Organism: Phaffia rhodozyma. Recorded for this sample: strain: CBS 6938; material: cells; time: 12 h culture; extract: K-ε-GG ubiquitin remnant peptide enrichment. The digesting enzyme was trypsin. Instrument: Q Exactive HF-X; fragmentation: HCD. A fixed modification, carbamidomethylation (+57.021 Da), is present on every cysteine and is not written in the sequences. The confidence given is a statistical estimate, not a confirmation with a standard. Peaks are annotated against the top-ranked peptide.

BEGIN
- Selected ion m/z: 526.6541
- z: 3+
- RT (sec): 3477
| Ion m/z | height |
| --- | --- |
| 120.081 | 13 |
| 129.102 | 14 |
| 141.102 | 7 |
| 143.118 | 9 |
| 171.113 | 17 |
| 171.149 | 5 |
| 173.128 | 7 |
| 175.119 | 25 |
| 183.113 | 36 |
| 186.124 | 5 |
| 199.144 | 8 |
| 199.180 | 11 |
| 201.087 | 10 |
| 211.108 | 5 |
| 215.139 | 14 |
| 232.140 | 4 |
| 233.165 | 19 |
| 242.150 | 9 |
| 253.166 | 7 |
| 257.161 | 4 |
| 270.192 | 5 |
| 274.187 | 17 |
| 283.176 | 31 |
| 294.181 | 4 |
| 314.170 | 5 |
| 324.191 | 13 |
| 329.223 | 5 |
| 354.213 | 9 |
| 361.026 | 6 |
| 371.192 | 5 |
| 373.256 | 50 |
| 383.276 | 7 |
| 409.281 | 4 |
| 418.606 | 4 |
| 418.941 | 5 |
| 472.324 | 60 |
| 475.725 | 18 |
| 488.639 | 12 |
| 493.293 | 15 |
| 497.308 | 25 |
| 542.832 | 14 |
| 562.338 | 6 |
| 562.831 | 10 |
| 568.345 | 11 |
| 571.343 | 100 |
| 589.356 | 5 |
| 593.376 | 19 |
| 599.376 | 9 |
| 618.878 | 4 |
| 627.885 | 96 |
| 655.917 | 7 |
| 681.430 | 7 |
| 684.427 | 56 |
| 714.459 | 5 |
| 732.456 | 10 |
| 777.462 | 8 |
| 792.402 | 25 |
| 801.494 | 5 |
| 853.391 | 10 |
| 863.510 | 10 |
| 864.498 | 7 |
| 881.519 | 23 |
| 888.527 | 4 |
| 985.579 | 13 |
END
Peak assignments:
y_1 175.119
y_2 274.187
y_3 373.256
y_4 472.324
y_5 714.459
y_6 801.494
y_7 888.527
y_8 985.579
y_8²⁺ 493.293
y_9²⁺ 571.343
y_10²⁺ 627.885
y_11²⁺ 684.427
b_2 211.108
b_3 324.191
b_5 593.376
b_7 777.462
b_8 864.498
y_2-NH3 257.161
y_9-H2O²⁺ 562.338
y_9-NH3²⁺ 562.831
y_10-H2O²⁺ 618.878
a_2 183.113
int VV-CO 171.149
int VV 199.144
int IR 270.192
int LIR 383.276
Best candidate: (pyro)-QVLIRPSSK(gg)VVVR [confident]
Formula: C70H124N22O19; Calculated mass: 1576.9413 Da; Error: -0.5 ppm; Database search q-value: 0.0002; Residues the ladder does not order: Q1-V2